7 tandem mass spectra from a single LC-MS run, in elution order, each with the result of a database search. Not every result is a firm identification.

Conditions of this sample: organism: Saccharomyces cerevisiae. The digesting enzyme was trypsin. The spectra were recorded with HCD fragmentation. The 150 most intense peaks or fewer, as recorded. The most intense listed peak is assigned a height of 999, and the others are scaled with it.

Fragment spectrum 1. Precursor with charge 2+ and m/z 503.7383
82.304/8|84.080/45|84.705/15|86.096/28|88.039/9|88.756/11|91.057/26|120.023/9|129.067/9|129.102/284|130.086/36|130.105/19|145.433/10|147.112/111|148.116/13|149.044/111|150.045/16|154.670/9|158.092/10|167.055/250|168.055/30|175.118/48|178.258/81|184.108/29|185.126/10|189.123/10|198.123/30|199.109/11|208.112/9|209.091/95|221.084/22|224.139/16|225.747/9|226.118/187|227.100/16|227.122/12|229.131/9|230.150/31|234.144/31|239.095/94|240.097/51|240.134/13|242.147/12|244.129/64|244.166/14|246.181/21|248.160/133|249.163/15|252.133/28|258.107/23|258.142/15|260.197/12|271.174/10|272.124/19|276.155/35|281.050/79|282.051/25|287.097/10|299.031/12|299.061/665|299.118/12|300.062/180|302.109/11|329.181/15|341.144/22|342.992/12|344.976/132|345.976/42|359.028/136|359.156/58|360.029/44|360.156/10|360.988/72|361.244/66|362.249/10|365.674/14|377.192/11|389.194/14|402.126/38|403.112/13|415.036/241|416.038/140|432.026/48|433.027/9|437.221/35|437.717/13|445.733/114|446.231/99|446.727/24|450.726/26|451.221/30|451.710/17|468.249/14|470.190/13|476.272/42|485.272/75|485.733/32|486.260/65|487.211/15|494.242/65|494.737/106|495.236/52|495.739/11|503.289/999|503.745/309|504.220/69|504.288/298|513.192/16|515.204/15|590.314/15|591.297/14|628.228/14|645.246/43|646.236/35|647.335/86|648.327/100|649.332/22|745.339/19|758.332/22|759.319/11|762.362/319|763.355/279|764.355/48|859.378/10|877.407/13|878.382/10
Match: DKDGN(+0.98)DITK
P(correct): 75%
Not ruled out: DKDGNDITK via the M+1 peak (25%)
Neutral mass: 1005.462 Da
Fragment matches (best match): 84.080 imm. K-NH3 | 86.096 imm. L/I | 88.039 a(1) | 129.102 y(1)-H2O | 130.086 y(1)-NH3 | 130.105 y(1)-H2O iso1 | 147.112 y(1) | 148.116 y(1) iso1 | 226.118 b(2)-H2O | 227.100 b(2)-NH3 | 227.122 b(2)-H2O iso1 | 230.150 y(2)-H2O | 244.129 b(2) | 248.160 y(2) | 249.163 y(2) iso1 | 341.144 b(3)-H2O | 359.156 b(3) | 360.156 b(3) iso1 | 361.244 y(3) | 362.249 y(3) iso1 | 403.112 internal DGN(+0.98)D | 437.221 y(8)-H2O^2+ | 437.717 y(8)-NH3^2+ | 476.272 y(4) | 494.737 precursor-H2O^2+ | 495.236 precursor-H2O^2+ iso1 | 495.739 precursor-H2O^2+ iso2 | 513.192 b(5)-H2O | 591.297 y(5) | 628.228 b(6)-H2O | 646.236 b(6) | 648.327 y(6) | 649.332 y(6) iso1 | 745.339 y(7)-H2O | 759.319 b(7) | 763.355 y(7) | 764.355 y(7) iso1

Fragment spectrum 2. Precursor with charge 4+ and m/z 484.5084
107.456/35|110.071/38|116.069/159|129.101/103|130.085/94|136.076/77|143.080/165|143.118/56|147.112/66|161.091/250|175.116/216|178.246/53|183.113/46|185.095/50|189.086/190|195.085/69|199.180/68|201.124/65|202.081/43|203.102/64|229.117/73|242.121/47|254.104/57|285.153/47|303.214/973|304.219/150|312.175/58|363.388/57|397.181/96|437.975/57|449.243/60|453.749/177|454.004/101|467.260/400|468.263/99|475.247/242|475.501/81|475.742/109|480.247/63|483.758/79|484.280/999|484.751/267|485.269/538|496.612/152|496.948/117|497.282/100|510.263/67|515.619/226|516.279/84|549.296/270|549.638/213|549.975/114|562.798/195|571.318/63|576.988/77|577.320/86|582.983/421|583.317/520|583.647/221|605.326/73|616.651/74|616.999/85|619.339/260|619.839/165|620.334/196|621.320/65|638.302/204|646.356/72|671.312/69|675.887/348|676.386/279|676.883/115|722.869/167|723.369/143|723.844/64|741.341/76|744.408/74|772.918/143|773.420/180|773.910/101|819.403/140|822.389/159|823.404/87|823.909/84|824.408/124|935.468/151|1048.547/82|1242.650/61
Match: STTTGHLIYK[+14.0157]C[+71.0371]GGIDKR
P(correct): 40%
Not ruled out: none
Neutral mass: 1934.004 Da
Fragment matches: 110.071 imm. H | 136.076 imm. Y | 161.091 a(2) | 175.116 y(1) | 189.086 b(2) | 195.085 internal GH | 201.124 internal ID-CO | 203.102 internal TT | 229.117 internal ID | 303.214 y(2) | 304.219 y(2) iso1 | 397.181 internal TTGH | 480.247 precursor-NH3^4+ | 496.612 y(12)^3+ | 496.948 y(12)^3+ iso1 | 497.282 y(12)^3+ iso2 | 515.619 y(13)^3+ | 549.296 y(14)^3+ | 562.798 y(9)^2+ | 571.318 y(5)-NH3 | 582.983 y(15)^3+ | 583.317 y(15)^3+ iso1 | 583.647 y(15)^3+ iso2 | 619.339 y(10)^2+ | 619.839 y(10)^2+ iso1 | 675.887 y(11)^2+ | 676.386 y(11)^2+ iso1 | 676.883 y(11)^2+ iso2 | 744.408 y(12)^2+ | 772.918 y(13)^2+ | 773.420 y(13)^2+ iso1 | 819.403 y(7)

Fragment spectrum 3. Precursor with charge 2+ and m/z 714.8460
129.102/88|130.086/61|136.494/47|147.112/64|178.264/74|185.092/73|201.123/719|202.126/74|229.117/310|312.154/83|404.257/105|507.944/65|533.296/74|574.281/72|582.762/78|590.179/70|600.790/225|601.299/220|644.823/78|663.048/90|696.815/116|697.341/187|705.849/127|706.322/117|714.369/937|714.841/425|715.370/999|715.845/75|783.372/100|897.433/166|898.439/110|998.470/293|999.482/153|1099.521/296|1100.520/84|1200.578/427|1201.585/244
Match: DITTTNSYEKEK
P(correct): 99%
Not ruled out: none
Modified residues: none | Formula: C60H97N15O25 | Explained intensity: 58% | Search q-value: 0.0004 | Neutral mass: 1427.677 Da
Fragment matches: 129.102 y(1)-H2O | 130.086 y(1)-NH3 | 147.112 y(1) | 201.123 a(2) | 202.126 a(2) iso1 | 229.117 b(2) | 312.154 b(3)-H2O | 404.257 y(3) | 533.296 y(4) | 600.790 y(10)^2+ | 705.849 precursor-H2O^2+ | 706.322 precursor-NH3^2+ | 714.841 precursor^2+ | 783.372 y(6) | 897.433 y(7) | 898.439 y(7) iso1 | 998.470 y(8) | 999.482 y(8) iso1 | 1099.521 y(9) | 1100.520 y(9) iso1 | 1200.578 y(10) | 1201.585 y(10) iso1

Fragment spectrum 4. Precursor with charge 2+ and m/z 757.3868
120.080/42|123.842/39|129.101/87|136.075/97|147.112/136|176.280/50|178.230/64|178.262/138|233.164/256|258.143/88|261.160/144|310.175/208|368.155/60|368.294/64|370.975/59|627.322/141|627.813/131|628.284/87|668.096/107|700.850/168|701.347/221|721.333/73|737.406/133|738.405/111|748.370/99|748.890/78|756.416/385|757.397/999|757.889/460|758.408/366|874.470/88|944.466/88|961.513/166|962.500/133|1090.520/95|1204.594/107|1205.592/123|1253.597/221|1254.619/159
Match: IFYESHGKLEYK
P(correct): 99%
Not ruled out: none
Modified residues: none | Formula: C72H104N16O20 | Explained intensity: 42% | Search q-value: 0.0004 | Neutral mass: 1512.759 Da
Fragment matches: 120.080 imm. F | 129.101 y(1)-H2O | 136.075 imm. Y | 147.112 y(1) | 233.164 a(2) | 261.160 b(2) | 310.175 y(2) | 627.322 y(10)^2+ | 700.850 y(11)^2+ | 701.347 y(11)^2+ iso1 | 737.406 y(6) | 738.405 y(6) iso1 | 748.370 precursor-H2O^2+ | 874.470 y(7) | 944.466 b(8)-H2O | 961.513 y(8) | 1204.594 b(10) | 1205.592 b(10) iso1 | 1253.597 y(10)

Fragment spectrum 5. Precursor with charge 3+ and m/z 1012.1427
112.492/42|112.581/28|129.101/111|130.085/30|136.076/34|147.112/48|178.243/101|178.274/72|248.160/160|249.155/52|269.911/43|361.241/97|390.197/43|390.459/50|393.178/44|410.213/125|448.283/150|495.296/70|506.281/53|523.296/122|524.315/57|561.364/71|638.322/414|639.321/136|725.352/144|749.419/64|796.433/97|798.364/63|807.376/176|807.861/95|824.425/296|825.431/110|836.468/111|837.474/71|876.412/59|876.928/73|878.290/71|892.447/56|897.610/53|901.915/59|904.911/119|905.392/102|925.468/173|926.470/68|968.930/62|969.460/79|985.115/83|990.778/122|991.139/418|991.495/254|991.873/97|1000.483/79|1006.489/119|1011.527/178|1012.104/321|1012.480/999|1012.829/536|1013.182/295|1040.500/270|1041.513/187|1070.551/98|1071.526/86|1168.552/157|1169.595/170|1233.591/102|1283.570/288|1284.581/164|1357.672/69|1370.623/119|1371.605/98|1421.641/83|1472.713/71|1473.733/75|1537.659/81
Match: RD(-18.01)GVLDSVTDQDSKDSTYSM(+15.99)SSTLSLTK
P(correct): 85%
Not ruled out: none
Modified residues: dehydration on D2 and oxidation on M20 | Formula: C124H204N34O52S | Explained intensity: 43% | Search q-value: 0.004 | Neutral mass: 3033.406 Da
Fragment matches: 129.101 y(1)-H2O | 130.085 y(1)-NH3 | 136.076 imm. Y | 147.112 y(1) | 248.160 y(2) | 361.241 y(3) | 410.213 b(4) | 448.283 y(4) | 506.281 b(5)-NH3 | 523.296 b(5) | 561.364 y(5) | 638.322 b(6) | 639.321 b(6) iso1 | 725.352 b(7) | 798.364 b(15)-H2O^2+ | 807.376 b(15)^2+ | 824.425 b(8) | 825.431 b(8) iso1 | 836.468 y(8) | 837.474 y(8) iso1 | 876.412 y(16)^2+ | 925.468 b(9) | 926.470 b(9) iso1 | 1040.500 b(10) | 1070.551 y(10) | 1168.552 b(11) | 1169.595 y(11)-CH4SO | 1233.591 y(11) | 1283.570 b(12) | 1284.581 b(12) iso1 | 1357.672 y(13)-CH4SO | 1370.623 b(13) | 1472.713 y(14)-CH4SO

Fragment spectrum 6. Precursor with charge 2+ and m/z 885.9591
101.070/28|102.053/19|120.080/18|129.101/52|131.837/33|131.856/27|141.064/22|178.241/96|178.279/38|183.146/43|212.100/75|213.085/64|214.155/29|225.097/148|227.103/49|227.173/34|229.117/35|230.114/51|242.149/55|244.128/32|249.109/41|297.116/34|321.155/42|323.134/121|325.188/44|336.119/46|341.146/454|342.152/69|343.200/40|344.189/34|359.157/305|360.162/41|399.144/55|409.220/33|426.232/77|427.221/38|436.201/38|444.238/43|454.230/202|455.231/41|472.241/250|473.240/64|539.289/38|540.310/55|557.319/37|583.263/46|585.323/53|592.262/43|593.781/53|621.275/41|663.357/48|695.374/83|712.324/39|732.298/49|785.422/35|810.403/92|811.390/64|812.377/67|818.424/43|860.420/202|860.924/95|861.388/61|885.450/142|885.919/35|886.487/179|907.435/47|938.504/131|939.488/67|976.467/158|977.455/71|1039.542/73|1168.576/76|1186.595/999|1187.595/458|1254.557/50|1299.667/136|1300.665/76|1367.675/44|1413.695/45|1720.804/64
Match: ETQLLPIGGLQEDKTE
P(correct): 90%
Not ruled out: none
Modified residues: none | Formula: C76H127N19O29 | Explained intensity: 54% | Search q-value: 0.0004 | Neutral mass: 1769.904 Da
Fragment matches: 101.070 imm. Q | 102.053 a(1) | 213.085 b(2)-H2O | 214.155 internal QL-CO | 230.114 internal TQ | 242.149 internal QL | 244.128 internal DK | 249.109 y(2) | 325.188 internal PIGG | 341.146 b(3)-H2O | 342.152 b(3)-H2O iso1 | 343.200 internal TQL | 359.157 b(3) | 360.162 b(3) iso1 | 454.230 b(4)-H2O | 455.231 b(4)-H2O iso1 | 472.241 b(4) | 473.240 b(4) iso1 | 585.323 b(5) | 621.275 y(5) | 732.298 y(6)-NH3 | 976.467 y(9) | 1168.576 y(11)-H2O | 1186.595 y(11) | 1187.595 y(11) iso1 | 1299.667 y(12) | 1300.665 y(12) iso1

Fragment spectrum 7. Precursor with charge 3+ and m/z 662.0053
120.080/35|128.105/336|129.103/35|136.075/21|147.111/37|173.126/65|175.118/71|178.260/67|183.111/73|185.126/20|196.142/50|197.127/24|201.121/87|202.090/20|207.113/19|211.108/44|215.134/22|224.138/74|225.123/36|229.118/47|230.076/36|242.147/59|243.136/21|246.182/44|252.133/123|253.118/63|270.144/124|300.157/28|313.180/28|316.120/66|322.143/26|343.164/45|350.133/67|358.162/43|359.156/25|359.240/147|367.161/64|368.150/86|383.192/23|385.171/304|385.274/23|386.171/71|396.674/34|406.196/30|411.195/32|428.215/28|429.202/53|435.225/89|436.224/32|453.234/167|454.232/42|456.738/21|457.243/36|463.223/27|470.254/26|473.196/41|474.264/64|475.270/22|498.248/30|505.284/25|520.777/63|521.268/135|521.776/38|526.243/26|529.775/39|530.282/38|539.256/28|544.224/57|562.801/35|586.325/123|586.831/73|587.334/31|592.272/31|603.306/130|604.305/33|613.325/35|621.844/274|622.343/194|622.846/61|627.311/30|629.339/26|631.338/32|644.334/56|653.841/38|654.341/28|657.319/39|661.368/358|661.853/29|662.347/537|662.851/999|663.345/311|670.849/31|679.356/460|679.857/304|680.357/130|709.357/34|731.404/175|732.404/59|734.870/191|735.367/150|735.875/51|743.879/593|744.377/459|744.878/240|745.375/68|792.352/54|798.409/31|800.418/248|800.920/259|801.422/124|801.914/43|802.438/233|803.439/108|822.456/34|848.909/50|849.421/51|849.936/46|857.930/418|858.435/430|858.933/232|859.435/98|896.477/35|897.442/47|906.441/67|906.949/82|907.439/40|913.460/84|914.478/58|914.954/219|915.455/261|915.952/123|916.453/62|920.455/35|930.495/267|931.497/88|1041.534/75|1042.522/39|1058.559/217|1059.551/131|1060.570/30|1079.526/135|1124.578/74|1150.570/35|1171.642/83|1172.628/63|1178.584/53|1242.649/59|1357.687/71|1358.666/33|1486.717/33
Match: (+42.01)-LNDLEDALQQAKEDLAR
P(correct): 30%
Not ruled out: none
Neutral mass: 1982.994 Da
Fragment matches: 128.105 a(1) | 175.118 y(1) | 185.126 internal AL | 201.121 internal DL-CO | 229.118 internal DL | 230.076 internal ND | 242.147 a(2) | 252.133 b(2)-H2O | 253.118 b(2)-NH3 | 270.144 b(2) | 300.157 internal DAL | 358.162 internal DLE | 359.240 y(3) | 367.161 b(3)-H2O | 368.150 b(3)-NH3 | 385.171 b(3) | 386.171 b(3) iso1 | 428.215 internal DALQ | 457.243 y(4)-NH3 | 474.264 y(4) | 475.270 y(4) iso1 | 498.248 b(4) | 520.777 y(9)-H2O^2+ | 521.268 y(9)-NH3^2+ | 529.775 y(9)^2+ | 530.282 y(9)^2+ iso1 | 586.325 y(10)^2+ | 586.831 y(10)^2+ iso1 | 587.334 y(10)^2+ iso2 | 603.306 y(5) | 604.305 y(5) iso1 | 613.325 y(11)-NH3^2+ | 621.844 y(11)^2+ | 622.343 y(11)^2+ iso1 | 622.846 y(11)^2+ iso2 | 670.849 y(12)-NH3^2+ | 679.356 y(12)^2+ | 679.857 y(12)^2+ iso1 | 680.357 y(12)^2+ iso2 | 731.404 y(6) | 732.404 y(6) iso1 | 734.870 y(13)-H2O^2+ | 735.367 y(13)-H2O^2+ iso1 | 735.875 y(13)-H2O^2+ iso2 | 743.879 y(13)^2+ | 744.377 y(13)^2+ iso1 | 744.878 y(13)^2+ iso2 | 745.375 y(13)^2+ iso3 | 800.418 y(14)^2+ | 800.920 y(14)^2+ iso1 | 801.422 y(14)^2+ iso2 | 802.438 y(7) | 803.439 y(7) iso1 | 857.930 y(15)^2+ | 858.435 y(15)^2+ iso1 | 858.933 y(15)^2+ iso2 | 859.435 y(15)^2+ iso3 | 906.441 y(16)-NH3^2+ | 906.949 y(16)-NH3^2+ iso1 | 913.460 y(8)-NH3 | 914.954 y(16)^2+ | 915.455 y(16)^2+ iso1 | 915.952 y(16)^2+ iso2 | 916.453 y(16)^2+ iso3 | 930.495 y(8) | 931.497 y(8) iso1 | 1041.534 y(9)-NH3 | 1058.559 y(9) | 1171.642 y(10) | 1357.687 y(12)